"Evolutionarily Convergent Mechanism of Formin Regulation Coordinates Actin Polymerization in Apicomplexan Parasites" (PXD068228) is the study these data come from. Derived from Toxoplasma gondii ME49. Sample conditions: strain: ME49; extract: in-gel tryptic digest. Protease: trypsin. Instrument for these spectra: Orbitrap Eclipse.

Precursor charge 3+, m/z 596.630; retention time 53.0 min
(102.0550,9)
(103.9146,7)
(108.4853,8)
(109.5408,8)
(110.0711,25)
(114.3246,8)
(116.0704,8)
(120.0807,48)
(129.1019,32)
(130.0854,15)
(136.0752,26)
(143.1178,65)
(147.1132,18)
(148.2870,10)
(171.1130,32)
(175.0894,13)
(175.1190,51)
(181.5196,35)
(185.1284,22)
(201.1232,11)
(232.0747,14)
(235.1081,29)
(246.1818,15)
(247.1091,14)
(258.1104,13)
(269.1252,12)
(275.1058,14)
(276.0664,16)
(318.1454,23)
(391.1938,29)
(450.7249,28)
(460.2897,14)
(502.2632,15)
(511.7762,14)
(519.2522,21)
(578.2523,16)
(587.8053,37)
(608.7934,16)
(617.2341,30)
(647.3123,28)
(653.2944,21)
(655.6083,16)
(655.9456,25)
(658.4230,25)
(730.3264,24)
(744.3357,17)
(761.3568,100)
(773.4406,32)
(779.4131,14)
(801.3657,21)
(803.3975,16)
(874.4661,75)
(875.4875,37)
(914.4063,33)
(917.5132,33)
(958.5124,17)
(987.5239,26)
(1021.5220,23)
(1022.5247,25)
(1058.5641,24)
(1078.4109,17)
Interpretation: AC[Carbamidomethyl]EQQLALLNQQSER
Match probability: 99%
PTMs: carbamidomethylation on C2; Chemical formula: C72H122N24O27S; Calculated monoisotopic mass: 1786.8632 Da; Matched intensity: 27%; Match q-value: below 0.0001; Protein: RNA pseudouridine synthase superfamily protein (TGME49_306660, S8EVM2); Organism: Toxoplasma gondii; Residues whose order the peaks leave open: A1-C2, E3-Q5, S13-E14
Peak identities:
imm. E: 102.0550
y1: 175.1190
b2: 232.0747
y3: 391.1938
y4: 519.2522
b5: 617.2341
y5: 647.3123
b6: 730.3264
y6-NH3: 744.3357
y6: 761.3568
b7: 801.3657
y8: 987.5239
y9: 1058.5641